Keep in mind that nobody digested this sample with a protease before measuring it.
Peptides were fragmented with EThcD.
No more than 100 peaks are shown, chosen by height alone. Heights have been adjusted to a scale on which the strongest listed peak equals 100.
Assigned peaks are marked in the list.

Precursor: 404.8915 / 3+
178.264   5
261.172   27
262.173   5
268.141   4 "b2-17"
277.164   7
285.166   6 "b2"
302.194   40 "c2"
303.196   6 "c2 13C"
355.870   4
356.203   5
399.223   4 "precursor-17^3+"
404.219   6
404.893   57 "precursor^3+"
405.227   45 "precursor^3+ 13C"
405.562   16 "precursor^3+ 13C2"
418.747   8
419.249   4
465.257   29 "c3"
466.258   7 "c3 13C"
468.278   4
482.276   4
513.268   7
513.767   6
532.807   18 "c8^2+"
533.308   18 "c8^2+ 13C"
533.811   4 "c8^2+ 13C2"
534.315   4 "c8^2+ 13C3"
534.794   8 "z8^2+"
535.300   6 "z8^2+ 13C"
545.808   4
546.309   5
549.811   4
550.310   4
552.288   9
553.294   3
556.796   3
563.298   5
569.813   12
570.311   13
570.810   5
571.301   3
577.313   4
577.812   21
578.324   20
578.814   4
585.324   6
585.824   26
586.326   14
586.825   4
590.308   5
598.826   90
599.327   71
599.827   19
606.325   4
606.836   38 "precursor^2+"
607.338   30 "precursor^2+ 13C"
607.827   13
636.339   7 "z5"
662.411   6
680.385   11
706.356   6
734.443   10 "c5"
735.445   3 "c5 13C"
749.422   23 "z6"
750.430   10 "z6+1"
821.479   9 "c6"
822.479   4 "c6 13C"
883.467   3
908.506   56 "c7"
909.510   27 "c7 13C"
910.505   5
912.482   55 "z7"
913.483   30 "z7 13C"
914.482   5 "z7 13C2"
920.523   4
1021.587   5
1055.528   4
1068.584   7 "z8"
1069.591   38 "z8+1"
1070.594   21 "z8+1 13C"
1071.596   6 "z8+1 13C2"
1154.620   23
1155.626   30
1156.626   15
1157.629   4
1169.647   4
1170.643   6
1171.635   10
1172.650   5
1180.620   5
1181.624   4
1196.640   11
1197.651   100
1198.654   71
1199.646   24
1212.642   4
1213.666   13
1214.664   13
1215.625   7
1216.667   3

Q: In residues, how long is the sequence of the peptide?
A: Residues: 9.

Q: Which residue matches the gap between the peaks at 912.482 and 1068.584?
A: Taking the difference yields 156.102, in agreement with arginine (R), residue mass 156.101.

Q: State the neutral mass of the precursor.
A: 1211.653 Da, the result of (m/z minus 1.00728) times 3.

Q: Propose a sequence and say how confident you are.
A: QRYLRSSRF
Estimated confidence: 99%